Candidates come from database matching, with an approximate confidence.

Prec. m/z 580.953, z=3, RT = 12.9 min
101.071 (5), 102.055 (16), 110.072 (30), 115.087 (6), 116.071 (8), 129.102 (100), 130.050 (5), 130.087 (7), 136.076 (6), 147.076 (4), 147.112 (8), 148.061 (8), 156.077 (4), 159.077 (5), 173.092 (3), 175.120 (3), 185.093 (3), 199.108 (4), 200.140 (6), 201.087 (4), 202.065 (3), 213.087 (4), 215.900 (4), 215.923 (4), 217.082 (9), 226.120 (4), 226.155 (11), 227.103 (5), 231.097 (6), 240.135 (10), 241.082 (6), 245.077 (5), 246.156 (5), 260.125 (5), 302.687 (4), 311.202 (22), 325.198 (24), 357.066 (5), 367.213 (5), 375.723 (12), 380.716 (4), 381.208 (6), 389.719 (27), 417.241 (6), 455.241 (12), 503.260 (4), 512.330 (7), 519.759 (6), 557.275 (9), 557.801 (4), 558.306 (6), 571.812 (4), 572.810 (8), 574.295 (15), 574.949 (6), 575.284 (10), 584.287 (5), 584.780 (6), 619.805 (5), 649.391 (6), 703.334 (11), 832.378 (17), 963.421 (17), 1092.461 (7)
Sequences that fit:
* RKVQHEMEEAQERA [very strong, 99%]
Molecular formula: C70H117N25O25S; Theoretical neutral mass: 1739.8373 Da; Matched intensity: 42%; Bond coverage: 8 of 13; Observed mass: 1739.837 Da
Assigned peaks:
101.071 5 imm Q
102.055 16 imm E
110.072 30 imm H
115.087 6 ?
116.071 8 ?
129.102 100 ?
130.050 5 ?
130.087 7 ?
136.076 6 ?
147.076 4 ?
147.112 8 ?
148.061 8 ?
156.077 4 ?
159.077 5 ?
173.092 3 ?
175.120 3 ?
185.093 3 ?
199.108 4 ?
200.140 6 ?
201.087 4 ?
202.065 3 ?
213.087 4 ?
215.900 4 ?
215.923 4 ?
217.082 9 ?
226.120 4 ?
226.155 11 ?
227.103 5 ?
231.097 6 ?
240.135 10 ?
241.082 6 ?
245.077 5 ?
246.156 5 y2
260.125 5 ?
302.687 4 ?
311.202 22 ?
325.198 24 b5++
357.066 5 ?
367.213 5 ?
375.723 12 ?
380.716 4 b6-H2O++
381.208 6 b6-NH3++
389.719 27 b6++
417.241 6 ?
455.241 12 b7++
503.260 4 y4
512.330 7 b4
519.759 6 b8++
557.275 9 y5-NH3
557.801 4 ?
558.306 6 ?
571.812 4 ?
572.810 8 ?
574.295 15 y5
574.949 6 prec-H2O+++
575.284 10 prec-NH3+++
584.287 5 b9++
584.780 6 ?
619.805 5 b10++
649.391 6 b5
703.334 11 y6
832.378 17 y7
963.421 17 y8
1092.461 7 y9

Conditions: The sample comes from Siniperca chuatsi. Fish homogenised in 0.01 M HCl, ethanol precipitation of protein, desalting, lyophilisation, Oasis HLB and MCX cleanup; Easy-nLC 1200 C18 90 min gradient, Q Exactive HF-X positive mode, m/z 350-1500, data-dependent top-20 MS/MS. Recorded for this sample: material: fermented fish (Chouguiyu); treatment: spontaneous fermentation; time: 8 days fermentation; extract: peptide extract (0.01 M HCl, ethanol deproteinised). The analysis was done without digesting the sample with a protease. The fragmentation method was HCD.